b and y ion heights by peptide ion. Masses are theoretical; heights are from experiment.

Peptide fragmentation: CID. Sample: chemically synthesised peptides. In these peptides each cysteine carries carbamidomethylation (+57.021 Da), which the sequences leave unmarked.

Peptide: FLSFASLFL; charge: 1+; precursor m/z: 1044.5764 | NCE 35
```text
348.1918/2 b3
392.2544/1 y3
479.2864/2 y4
495.2602/4 b4
550.3235/2 y5
566.2973/8 b5
653.3293/15 b6
697.3920/6 y6
766.4134/49 b7
784.4240/8 y7
913.4818/100 b8
```

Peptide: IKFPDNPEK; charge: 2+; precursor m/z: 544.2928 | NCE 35
```text
242.1863/25 b2
243.6574/3 b4++
244.1292/1 y4++
276.1554/1 y2
301.1708/1 b5++
301.6426/1 y5++
350.1690/1 y6++
358.1923/1 b6++
373.2082/3 y3
389.2547/29 b3
406.7187/1 b7++
423.7032/2 y7++
471.2400/1 b8++
487.2511/42 y4
487.7507/42 y8++
601.3344/21 b5
602.2780/8 y5
699.3308/67 y6
715.3774/2 b6
812.4301/1 b7
846.3992/100 y7
941.4727/3 b8
974.4942/1 y8
```

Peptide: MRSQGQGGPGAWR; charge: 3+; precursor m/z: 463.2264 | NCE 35
```text
175.1190/5 y1
181.1028/1 y2++
188.0941/1 b3++
216.6213/2 y3++
245.1321/2 y4++
252.1234/1 b4++
280.6341/3 b5++
288.1489/4 b2
293.6584/100 y5++
322.1692/20 y6++
344.6634/37 b6++
350.6799/20 y7++
361.1983/13 y2
373.1741/7 b7++
401.6849/29 b8++
414.7092/6 y8++
432.2354/12 y3
443.2199/9 y9++
450.2112/9 b9++
478.7220/2 b10++
489.2568/16 y4
503.2395/8 b4
507.2492/2 y10++
514.2405/7 b11++
550.7653/6 y11++
560.2609/5 b5
586.3096/72 y5
607.2802/3 b12++
628.8158/6 y12++
643.3311/13 y6
688.3195/13 b6
700.3525/41 y7
745.3410/7 b7
802.3624/23 b8
828.4111/1 y8
885.4326/1 y9
899.4152/1 b9
956.4366/1 b10
1027.4738/1 b11
```

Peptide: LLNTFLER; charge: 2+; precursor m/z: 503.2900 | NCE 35
```text
175.1190/3 y1
227.1754/29 b2
304.1616/7 y2
333.1845/1 y5++
341.2183/8 b3
390.2060/6 y6++
417.2456/24 y3
442.2660/9 b4
446.7480/3 y7++
564.3140/22 y4
589.3344/9 b5
665.3617/22 y5
702.4185/3 b6
779.4046/100 y6
831.4611/1 b7
892.4887/4 y7
```